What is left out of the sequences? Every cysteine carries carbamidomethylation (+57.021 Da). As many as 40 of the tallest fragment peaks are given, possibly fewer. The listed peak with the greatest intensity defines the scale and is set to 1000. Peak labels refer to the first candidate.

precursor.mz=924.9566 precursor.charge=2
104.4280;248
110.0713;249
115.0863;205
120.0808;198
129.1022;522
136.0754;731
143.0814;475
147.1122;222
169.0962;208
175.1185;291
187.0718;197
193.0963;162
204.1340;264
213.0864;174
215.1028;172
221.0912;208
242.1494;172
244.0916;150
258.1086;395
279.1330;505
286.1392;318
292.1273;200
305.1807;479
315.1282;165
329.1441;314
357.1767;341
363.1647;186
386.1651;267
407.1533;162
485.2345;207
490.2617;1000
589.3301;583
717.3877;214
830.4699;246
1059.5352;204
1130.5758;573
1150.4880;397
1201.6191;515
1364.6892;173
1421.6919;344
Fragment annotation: 147.1122 = y1 +K, 204.1340 = y2 +G, 305.1807 = y3 +T, 490.2617 = y5 +GQ, 589.3301 = y6 +V, 717.3877 = y7 +Q, 830.4699 = y8 +L, 1059.5352 = y10 +ND, 1130.5758 = y11 +A, 1201.6191 = y12 +A, 1364.6892 = y13 +Y, 1421.6919 = y14 +G, 143.0814 = b2 +AA, 242.1494 = b3 +V, 357.1767 = b4 +D, 485.2345 = b6 +AG, 129.1022 = y1-18, 115.0863 = a2, 187.0718 = int. DA, 193.0963 = int. GY-28, 215.1028 = int. VD, 221.0912 = int. GY, 244.0916 = int. DAG, 286.1392 = int. AVD, 292.1273 = int. AGY, 363.1647 = int. AGYA, 407.1533 = int. DAGY, 136.0754 = imm. Y
Possible sequences:
- AAVDAGYAANDLQVGQTGK (0.99)
Mods: none
Elemental formula: C78H125N23O29
Calculated monoisotopic mass: 1847.9014 Da
Precursor mass error: -1.5 ppm
Matched intensity: 73%
Bonds covered: 15 of 18
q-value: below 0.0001
Precursor neutral mass: 1847.899 Da
Order not shown by the fragments: N10-D11, G15-Q16

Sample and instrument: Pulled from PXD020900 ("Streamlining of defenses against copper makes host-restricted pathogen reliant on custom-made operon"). Sample: Bordetella bronchiseptica. French press lysis; ultracentrifugation into soluble and insoluble fractions; short SDS-PAGE stacking, one gel slice per sample, in-gel trypsin digestion; nanoLC C18 500 mm, 170 min gradient; Q Exactive HCD top-15 DDA. Experimental condition: material: cells; medium: Stainer-Scholte medium. Protein cleavage by trypsin. The instrument used was Q Exactive.